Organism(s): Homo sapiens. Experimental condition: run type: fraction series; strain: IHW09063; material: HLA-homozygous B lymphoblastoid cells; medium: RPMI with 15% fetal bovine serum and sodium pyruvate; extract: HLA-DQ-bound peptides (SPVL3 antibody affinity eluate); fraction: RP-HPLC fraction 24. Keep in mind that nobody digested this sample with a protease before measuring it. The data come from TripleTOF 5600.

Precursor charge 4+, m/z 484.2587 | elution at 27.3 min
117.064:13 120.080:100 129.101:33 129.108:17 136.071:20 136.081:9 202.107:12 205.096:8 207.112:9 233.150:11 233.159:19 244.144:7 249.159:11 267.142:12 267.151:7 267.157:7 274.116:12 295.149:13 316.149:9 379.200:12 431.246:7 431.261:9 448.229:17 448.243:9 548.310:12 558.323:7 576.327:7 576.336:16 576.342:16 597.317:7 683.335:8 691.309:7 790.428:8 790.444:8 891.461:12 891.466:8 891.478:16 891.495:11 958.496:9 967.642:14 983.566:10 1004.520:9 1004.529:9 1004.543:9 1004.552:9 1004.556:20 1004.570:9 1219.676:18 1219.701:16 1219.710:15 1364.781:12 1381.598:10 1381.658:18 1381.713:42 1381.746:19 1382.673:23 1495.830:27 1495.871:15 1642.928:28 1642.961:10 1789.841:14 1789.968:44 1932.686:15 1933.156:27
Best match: GSFFLYSKLTVDKSRW (prob. 90%)
Precursor mass error: -2.1 ppm | Share of listed intensity explained: 36% | Bonds covered: 10 of 15 | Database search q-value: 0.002 | Residues the ladder does not order: G1-S2, L5-Y6, S7-K8, V11-D12, S14-R15
Peak labels: 205.096: y1 +W; 448.229: y3 +SR; 576.327: y4 +K; 790.428: y6 +VD; 891.466: y7 +T; 1004.552: y8 +L; 1219.676: y10 +SK; 1495.830: y12 +LY; 1642.928: y13 +F; 548.310: y13^3; 1789.968: y14 +F; 597.317: y14^3; 448.243: y14^4; 558.323: y4-H2O; 274.116: b3-H2O; 117.064: a2; 316.149: internal TVD; 379.200: internal YSK; 120.080: immonium F